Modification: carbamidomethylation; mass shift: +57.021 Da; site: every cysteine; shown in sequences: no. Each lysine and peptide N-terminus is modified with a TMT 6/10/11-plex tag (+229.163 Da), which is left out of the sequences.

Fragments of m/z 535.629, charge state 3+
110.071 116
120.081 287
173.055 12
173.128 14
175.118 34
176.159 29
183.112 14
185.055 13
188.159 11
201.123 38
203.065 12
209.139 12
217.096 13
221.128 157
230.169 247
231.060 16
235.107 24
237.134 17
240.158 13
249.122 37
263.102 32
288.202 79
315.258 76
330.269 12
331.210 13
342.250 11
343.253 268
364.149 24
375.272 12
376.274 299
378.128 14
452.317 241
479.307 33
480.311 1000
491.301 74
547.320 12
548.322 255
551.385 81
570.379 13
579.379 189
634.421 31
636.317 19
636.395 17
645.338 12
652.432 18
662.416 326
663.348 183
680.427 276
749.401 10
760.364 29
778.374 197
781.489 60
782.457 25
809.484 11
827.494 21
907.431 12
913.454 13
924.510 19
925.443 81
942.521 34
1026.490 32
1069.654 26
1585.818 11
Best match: IHVTFDDGDK
Probability correct: 99%
Not ruled out: none in contention
Modifications: only the fixed ones; Backbone bonds with an ion: 9 of 9; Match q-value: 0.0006; Measured neutral mass: 1603.865 Da
Fragment assignments: 376.274 y1; 491.301 y2; 548.322 y3; 663.348 y4; 778.374 y5; 925.443 y6; 1026.490 y7; 343.253 b1; 480.311 b2; 579.379 b3; 680.427 b4; 827.494 b5; 942.521 b6; 645.338 y4-18; 760.364 y5-18; 907.431 y6-18; 662.416 b4-18; 809.484 b5-18; 924.510 b6-18; 315.258 a1; 452.317 a2; 551.385 a3; 652.432 a4; 173.055 int(DG); 173.128 int(VT-28); 183.112 int(VT-18); 201.123 int(VT); 203.065 int(DD-28); 209.139 int(HV-28); 221.128 int(TF-28); 231.060 int(DD); 235.107 int(FD-28); 237.134 int(HV); 249.122 int(TF); 263.102 int(FD); 364.149 int(TFD); 378.128 int(FDD); 110.071 imm H; 120.081 imm F; 230.169 tag ion

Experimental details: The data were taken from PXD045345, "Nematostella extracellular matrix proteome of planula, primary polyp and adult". Biological source: Nematostella vectensis. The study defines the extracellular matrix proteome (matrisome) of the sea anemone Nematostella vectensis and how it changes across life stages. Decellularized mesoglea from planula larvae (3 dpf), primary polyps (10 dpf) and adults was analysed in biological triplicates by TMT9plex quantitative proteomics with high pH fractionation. Mesoglea decellularized with N-lauryl-sarcosinate and water washes; proteins solubilized in 1 M DTT at 90 °C, TCA precipitated, SP3 trypsin digestion, TMT10plex labelling pooled as TMT9plex, offline high pH RP fractionation, LC-MS/MS on Q Exactive. Recorded for this sample: material: decellularized mesoglea (extracellular matrix). Protease for the digest: trypsin. Spectra were acquired on Q Exactive.